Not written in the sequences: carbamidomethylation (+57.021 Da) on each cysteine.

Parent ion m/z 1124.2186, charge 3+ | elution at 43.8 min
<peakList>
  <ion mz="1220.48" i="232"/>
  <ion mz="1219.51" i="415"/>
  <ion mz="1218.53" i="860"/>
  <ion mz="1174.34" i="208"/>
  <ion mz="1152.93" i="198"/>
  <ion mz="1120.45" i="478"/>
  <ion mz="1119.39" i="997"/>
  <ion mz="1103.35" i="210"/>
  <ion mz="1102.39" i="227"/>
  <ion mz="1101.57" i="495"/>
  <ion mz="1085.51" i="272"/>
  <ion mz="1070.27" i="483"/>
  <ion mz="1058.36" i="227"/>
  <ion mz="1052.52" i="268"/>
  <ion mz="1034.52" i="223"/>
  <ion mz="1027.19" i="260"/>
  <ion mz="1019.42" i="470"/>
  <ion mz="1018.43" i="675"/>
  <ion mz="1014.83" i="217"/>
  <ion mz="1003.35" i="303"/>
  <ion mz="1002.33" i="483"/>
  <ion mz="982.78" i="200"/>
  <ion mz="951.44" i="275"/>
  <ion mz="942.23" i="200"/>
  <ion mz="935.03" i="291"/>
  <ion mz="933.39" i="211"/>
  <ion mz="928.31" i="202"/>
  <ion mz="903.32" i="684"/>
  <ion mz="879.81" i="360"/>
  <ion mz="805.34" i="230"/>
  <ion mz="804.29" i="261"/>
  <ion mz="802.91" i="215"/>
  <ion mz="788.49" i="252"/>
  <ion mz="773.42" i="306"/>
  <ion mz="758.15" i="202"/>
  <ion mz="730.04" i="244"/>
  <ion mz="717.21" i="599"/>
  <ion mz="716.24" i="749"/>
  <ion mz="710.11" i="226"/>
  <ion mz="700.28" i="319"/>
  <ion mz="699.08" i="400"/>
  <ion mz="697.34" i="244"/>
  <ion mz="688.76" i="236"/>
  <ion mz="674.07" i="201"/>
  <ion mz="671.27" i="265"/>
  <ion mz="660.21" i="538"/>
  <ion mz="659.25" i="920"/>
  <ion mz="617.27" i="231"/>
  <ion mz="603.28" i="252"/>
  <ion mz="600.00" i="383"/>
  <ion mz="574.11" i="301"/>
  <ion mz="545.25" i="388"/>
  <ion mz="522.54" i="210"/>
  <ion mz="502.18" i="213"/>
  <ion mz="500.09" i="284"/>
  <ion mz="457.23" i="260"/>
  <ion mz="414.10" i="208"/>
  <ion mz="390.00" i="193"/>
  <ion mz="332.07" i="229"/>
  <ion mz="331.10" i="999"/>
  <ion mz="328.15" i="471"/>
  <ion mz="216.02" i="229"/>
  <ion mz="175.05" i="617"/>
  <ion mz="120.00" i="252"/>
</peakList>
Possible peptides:
#1 IFQNNVSQAVSAEDQSFGMVVTDMLNTLGVR (highly likely)
Modified residues: none; Formula: C144H232N40O49S2; Precursor error: +0.2 ppm; Share of listed intensity explained: 46%; Organism: Drosophila melanogaster; Observed mass: 3369.634 Da; Order taken from the database: I1-N5, S7-A9, S11-F17, G18-V20, M24-L25, T27-L28, G29-V30
Peaks accounted for:
- Imm-F, 120.00
- y1, 175.05
- y3, 331.10
- y5, 545.25
- b5, 617.27
- y6, 659.25
- b6, 716.24
- y8, 903.32
- b17^2, 933.39
- b9, 1002.33
- b9 isotope, 1003.35
- y9, 1018.43
- y9 isotope, 1019.42
- b10, 1101.57
- b10 isotope, 1102.39
- y10, 1119.39
- y10 isotope, 1120.45
- y11, 1218.53
- y11 isotope, 1219.51

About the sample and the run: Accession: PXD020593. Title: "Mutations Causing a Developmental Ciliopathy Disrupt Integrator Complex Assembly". Species listed for the study: Drosophila melanogaster and Homo sapiens. Experimental condition: strain: S2. The protein sample was treated with trypsin for digestion. Instrument for these spectra: Orbitrap Fusion. Fragment masses are of low resolution, good to about 0.5 m/z.